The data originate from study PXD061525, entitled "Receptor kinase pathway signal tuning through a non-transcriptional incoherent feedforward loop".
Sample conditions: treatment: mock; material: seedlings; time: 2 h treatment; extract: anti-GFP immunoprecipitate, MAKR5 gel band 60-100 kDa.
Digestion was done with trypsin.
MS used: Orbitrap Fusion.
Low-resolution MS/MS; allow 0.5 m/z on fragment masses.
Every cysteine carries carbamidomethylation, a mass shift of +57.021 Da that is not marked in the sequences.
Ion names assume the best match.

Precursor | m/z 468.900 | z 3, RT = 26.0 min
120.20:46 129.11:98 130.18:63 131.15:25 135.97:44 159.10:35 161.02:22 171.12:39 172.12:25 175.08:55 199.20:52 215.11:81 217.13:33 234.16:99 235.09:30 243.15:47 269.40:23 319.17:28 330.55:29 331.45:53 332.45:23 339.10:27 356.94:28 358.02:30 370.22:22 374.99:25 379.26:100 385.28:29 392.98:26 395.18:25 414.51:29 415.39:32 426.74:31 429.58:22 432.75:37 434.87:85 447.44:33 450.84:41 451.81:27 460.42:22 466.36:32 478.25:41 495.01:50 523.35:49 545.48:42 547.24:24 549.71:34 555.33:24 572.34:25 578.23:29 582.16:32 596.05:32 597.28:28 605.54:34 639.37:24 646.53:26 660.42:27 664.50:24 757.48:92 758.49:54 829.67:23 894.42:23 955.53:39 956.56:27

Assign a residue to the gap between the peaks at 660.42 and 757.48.
They sit 97.06 apart, and that matches proline (P) (residue mass 97.05).

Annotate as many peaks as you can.
immonium F 120.20
y1-18 129.11
immonium Y 135.97
a2 234.16
b3 319.17
y6(2+) 379.26
y7(2+) 429.58
y3 466.36
y8(2+) 478.25
y4 523.35
b5 547.24
y10(2+) 572.34
y5 660.42
y6 757.48
y6 13C 758.49
y8 955.53
y8 13C 956.56

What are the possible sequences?
NFGMPTPHGYRK
Match confidence: confident, 99%

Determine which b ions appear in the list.
b3 and b5.

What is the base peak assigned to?
You are looking at y6(2+) at m/z 379.26, which corresponds to the last 6 residues (PHGYRK), charge 2+.

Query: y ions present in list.
y3, y4, y5, y6, y7, y8 and y10.

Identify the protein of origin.
Acetyl-coenzyme A carboxylase carboxyl transferase subunit alpha, chloroplastic (CAC3, Q9LD43), residues 220 to 231 (other genes whose proteins hold it: 1).